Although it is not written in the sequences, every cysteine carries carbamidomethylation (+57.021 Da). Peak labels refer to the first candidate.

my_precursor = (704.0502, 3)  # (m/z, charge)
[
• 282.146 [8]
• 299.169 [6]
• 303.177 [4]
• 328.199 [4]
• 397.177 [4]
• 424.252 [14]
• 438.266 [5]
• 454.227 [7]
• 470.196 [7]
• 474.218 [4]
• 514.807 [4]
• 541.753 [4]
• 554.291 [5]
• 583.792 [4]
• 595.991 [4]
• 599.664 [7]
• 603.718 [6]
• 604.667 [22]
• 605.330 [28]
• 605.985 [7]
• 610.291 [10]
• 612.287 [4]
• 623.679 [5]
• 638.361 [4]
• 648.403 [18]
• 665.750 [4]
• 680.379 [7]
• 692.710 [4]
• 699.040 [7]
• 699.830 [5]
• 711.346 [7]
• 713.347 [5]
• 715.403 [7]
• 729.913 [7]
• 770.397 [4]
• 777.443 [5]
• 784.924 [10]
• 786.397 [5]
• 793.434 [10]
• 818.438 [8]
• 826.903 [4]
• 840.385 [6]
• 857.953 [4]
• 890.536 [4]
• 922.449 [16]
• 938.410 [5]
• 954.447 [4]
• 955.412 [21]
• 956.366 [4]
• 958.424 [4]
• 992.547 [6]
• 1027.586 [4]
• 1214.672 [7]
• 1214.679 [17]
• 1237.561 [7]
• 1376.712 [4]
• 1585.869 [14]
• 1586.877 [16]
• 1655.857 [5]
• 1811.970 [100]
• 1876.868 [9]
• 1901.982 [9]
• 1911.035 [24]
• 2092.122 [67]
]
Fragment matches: b3-NH3 282.146, b3 299.169, y3 438.266, internal VPQE 454.227, y5 648.403, y6 777.443, y13-H2O++ 784.924, y14++ 857.953, y7 890.536, y8 1027.586, y13 1586.877, b15-NH3 1655.857, y15 1811.970, y16 1911.035
Peptide candidates:
1. QAVPQEVVTMHIEPLYKK, probability 0.99
PTMs: none
Monoisotopic mass: 2109.1292 Da
Mass error: -0.2 ppm
Backbone bonds with an ion: 9 of 17
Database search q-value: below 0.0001
Protein: PAS domain S-box-containing protein (SAMN05444388_105270, A0A1M7BGP5)
Species: Flavobacterium johnsoniae
Measured neutral mass: 2109.129 Da
Order not shown by the fragments: Q1-A2, E6-M10, P14-L15, Y16-K18

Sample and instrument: The biological source of the sample is Flavobacterium johnsoniae. Sample conditions: medium: CYE medium. Peptides were produced with trypsin as the protease. Spectra from timsTOF Pro.